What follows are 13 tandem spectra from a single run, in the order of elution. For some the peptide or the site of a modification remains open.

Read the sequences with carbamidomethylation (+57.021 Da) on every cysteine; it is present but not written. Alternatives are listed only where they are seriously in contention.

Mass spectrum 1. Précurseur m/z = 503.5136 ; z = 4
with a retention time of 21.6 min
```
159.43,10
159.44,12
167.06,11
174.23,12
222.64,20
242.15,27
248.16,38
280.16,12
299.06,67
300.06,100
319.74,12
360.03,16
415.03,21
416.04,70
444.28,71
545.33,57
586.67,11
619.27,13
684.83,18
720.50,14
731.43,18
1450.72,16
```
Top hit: LQEELHKDASESVTPVTK [90%]
Formula: C86H143N23O32
Peak assignments:
* 222.64 = y4++
* 242.15 = b2+
* 248.16 = y2+
* 444.28 = y4+
* 545.33 = y5+
* 731.43 = y7+

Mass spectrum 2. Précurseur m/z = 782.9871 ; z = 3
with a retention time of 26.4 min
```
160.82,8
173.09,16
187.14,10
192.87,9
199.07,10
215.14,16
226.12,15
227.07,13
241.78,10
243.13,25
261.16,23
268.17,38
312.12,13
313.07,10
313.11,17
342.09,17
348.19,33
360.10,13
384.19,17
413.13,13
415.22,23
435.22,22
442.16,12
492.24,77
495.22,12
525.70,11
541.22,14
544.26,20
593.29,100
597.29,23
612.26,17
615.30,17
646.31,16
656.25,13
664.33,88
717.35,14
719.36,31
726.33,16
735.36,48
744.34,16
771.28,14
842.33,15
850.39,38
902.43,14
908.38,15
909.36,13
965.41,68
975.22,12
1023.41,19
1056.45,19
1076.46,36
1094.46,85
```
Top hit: LESEYEMDNNSSTSSPNSNNK [60%]
Peak assignments:
* 215.14 = a2+
* 243.13 = b2+
* 261.16 = y2+

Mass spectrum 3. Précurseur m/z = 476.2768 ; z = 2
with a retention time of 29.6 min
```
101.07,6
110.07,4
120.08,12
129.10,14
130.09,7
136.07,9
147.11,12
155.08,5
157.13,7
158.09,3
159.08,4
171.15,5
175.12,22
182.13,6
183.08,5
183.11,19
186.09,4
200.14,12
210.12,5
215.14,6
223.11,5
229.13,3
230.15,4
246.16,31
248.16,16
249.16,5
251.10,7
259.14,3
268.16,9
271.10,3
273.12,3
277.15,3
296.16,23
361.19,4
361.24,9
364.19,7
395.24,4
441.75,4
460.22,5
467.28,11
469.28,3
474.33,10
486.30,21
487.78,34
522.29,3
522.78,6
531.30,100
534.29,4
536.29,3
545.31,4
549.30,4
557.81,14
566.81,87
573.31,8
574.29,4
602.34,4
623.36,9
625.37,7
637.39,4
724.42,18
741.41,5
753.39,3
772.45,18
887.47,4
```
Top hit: QVSYLLTK [99%]
Formula: C44H74N10O13
Peak assignments:
* 101.07 = a1+
* 129.10 = y1-H2O+
* 130.09 = y1-NH3+
* 136.07 = Imm-Y
* 147.11 = y1+
* 200.14 = a2+
* 210.12 = b2-H2O+
* 230.15 = y2-H2O+
* 248.16 = y2+
* 361.24 = y3+
* 460.22 = b4-H2O+
* 467.28 = precursor-H2O++
* 474.33 = y4+
* 573.31 = b5-H2O+
* 574.29 = b5-NH3+
* 637.39 = y5+
* 724.42 = y6+

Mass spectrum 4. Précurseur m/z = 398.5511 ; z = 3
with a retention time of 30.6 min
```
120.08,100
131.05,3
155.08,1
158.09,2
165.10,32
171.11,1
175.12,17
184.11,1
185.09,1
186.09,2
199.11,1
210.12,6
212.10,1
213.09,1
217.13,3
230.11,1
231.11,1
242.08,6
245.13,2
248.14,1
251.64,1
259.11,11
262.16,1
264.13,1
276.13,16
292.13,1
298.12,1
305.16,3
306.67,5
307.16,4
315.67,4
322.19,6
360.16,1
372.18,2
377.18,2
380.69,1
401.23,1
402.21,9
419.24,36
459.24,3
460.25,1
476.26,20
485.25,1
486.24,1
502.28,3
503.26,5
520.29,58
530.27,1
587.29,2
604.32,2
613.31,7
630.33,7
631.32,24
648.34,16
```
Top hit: KM(+15.99)MLKEELR [40%]
Peak assignments:
* 158.09 = y1-NH3+
* 175.12 = y1+
* 248.14 = a2+
* 259.11 = b2-NH3+
* 276.13 = b2+
* 315.67 = b5-H2O++
* 380.69 = b6-NH3++
* 630.33 = b5-H2O+
* 631.32 = b5-NH3+
* 648.34 = b5+

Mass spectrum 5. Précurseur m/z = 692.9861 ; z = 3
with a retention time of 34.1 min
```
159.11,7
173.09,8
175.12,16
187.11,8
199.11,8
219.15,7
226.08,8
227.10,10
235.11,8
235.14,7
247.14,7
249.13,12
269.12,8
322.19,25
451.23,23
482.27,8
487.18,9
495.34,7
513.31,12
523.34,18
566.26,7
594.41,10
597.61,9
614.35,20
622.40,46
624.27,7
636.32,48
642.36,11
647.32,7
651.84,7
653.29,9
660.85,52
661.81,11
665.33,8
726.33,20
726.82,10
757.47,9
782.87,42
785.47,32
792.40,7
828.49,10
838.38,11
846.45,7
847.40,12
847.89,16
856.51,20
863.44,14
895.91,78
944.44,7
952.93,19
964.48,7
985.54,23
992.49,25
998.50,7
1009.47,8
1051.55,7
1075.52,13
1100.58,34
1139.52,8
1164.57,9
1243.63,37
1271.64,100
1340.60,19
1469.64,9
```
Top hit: ATNPEIEQEERDVDEFR [99%]
Formula: C86H133N25O35
Peak assignments:
* 173.09 = b2+
* 175.12 = y1+
* 269.12 = b3-H2O+
* 322.19 = y2+
* 451.23 = y3+
* 566.26 = y4+
* 597.61 = y14+++
* 647.32 = y5-H2O+
* 653.29 = y10-NH3++
* 665.33 = y5+
* 726.33 = y11++
* 782.87 = y12++
* 838.38 = y13-H2O++
* 847.40 = y13++
* 847.89 = y13++ 13C
* 895.91 = y14++
* 952.93 = y15++

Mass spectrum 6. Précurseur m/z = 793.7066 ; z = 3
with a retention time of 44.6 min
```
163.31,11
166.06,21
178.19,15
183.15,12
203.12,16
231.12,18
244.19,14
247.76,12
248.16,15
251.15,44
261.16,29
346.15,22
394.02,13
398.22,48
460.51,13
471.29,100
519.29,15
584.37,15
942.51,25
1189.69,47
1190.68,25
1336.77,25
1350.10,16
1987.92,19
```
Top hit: VMDWDSTSADDTIGTAEIPLNK [90%]
Formula: C101H159N25O39S
Peak assignments:
* 203.12 = a2+
* 231.12 = b2+
* 261.16 = y2+
* 346.15 = b3+
* 471.29 = y4+
* 584.37 = y5+
* 942.51 = y9+

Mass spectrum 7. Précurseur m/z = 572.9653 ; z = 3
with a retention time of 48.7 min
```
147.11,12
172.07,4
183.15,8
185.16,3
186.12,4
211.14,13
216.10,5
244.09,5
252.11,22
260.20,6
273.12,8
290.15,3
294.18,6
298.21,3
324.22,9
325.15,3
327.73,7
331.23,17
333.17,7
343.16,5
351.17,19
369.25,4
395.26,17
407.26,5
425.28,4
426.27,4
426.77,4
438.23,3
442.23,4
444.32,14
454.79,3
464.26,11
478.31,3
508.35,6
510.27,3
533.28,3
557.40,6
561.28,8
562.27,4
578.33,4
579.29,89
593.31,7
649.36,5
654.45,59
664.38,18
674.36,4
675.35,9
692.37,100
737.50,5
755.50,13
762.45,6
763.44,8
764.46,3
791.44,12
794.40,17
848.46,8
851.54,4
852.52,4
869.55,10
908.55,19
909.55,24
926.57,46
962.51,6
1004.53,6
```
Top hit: ENVLAADPLSNDALFK [90%]
Formula: C76H121N19O26
Peak assignments:
* 147.11 = y1+
* 216.10 = a2+
* 244.09 = b2+
* 294.18 = y2+
* 325.15 = b3-H2O+
* 343.16 = b3+
* 407.26 = y3+
* 438.23 = b4-H2O+
* 478.31 = y4+
* 794.40 = y7+
* 1004.53 = y9+

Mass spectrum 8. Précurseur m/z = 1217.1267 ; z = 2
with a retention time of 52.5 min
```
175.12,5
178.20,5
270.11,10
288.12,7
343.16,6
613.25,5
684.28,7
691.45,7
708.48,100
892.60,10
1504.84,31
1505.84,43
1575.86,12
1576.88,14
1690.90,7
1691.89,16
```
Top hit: DATINDIDAPEEQEAIPPLLLR [90%]
Formula: C106H173N27O38
Peak assignments:
* 175.12 = y1+
* 270.11 = b3-H2O+
* 288.12 = b3+
* 343.16 = internal IND
* 613.25 = b6-NH3+
* 684.28 = internal PEEQEA
* 691.45 = y6-NH3+
* 708.48 = y6+
* 892.60 = y8+
* 1504.84 = y13+
* 1505.84 = y13+ 13C
* 1575.86 = y14+
* 1576.88 = y14+ 13C
* 1690.90 = y15+

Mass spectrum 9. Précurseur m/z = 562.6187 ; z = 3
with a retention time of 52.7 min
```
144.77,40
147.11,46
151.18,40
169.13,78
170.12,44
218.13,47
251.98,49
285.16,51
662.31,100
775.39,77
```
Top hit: IEQIYTYLAEWEK [90%]
Formula: C80H116N16O24
Peak assignments:
* 147.11 = y1+
* 662.31 = y5+
* 775.39 = y6+

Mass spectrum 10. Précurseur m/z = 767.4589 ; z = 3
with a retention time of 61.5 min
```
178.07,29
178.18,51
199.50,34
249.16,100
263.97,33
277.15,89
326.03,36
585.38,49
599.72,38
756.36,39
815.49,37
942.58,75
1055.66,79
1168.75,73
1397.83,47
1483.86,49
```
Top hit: LYVLNTLSDIIIQTKPLISR [90%]
Formula: C106H182N26O30
Peak assignments:
* 249.16 = a2+
* 277.15 = b2+
* 585.38 = y5+
* 942.58 = y8+
* 1055.66 = y9+
* 1168.75 = y10+

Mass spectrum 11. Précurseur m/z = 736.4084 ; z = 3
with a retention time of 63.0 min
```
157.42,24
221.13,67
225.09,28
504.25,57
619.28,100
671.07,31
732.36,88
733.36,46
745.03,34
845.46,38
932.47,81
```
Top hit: TFTDIIKPLFVSILDSNQR [90%]
Formula: C101H163N25O30
Peak assignments:
* 221.13 = a2+
* 504.25 = y4+
* 619.28 = y5+
* 732.36 = y6+
* 845.46 = y7+
* 932.47 = y8+

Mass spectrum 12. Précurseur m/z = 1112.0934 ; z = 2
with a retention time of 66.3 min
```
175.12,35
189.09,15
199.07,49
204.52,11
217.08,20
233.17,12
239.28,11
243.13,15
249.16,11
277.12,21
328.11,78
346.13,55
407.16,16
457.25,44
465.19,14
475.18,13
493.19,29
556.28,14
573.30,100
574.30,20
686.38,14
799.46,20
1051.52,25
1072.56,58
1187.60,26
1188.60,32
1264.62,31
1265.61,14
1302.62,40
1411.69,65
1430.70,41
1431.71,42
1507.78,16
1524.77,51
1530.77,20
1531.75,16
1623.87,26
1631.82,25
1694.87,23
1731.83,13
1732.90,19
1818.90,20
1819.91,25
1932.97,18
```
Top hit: STNLLAVLFNVYTQTTPNAR [90%]
Formula: C99H159N27O31
Peak assignments:
* 175.12 = y1+
* 189.09 = b2+
* 457.25 = y4+
* 1051.52 = y9+
* 1264.62 = y11+
* 1411.69 = y12+
* 1524.77 = y13+
* 1694.87 = y15+
Further peaks fit a co-eluting peptide: DTEFIELYENFLSTTVKDDGSELLPVSDR/3 at m/z 1111.54, with b2+ 217.08, b3+ 346.13, b4+ 493.19, y5+ 573.30, y6+ 686.38, y7+ 799.46, y10+ 1072.56, y12+ 1302.62, y13+ 1430.70, y17+ 1818.90

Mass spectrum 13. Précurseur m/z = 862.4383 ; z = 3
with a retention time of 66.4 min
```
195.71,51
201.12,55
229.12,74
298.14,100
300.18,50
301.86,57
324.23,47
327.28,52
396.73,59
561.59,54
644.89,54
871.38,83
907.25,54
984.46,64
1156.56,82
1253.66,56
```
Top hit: DLSFPILISSDLQTAISNADSSYK [60%]
Peak assignments:
* 201.12 = a2+
* 229.12 = b2+
* 298.14 = b3-H2O+
* 324.23 = internal PIL
* 871.38 = y8+
* 984.46 = y9+
* 1156.56 = y11+

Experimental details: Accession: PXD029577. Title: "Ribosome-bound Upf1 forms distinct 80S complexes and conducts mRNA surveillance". Origin (species): Saccharomyces cerevisiae. Experimental condition: method: Orbitrap Fusion Lumos, C-terminal FLAG tag dataset. Enzyme used for proteolysis: trypsin.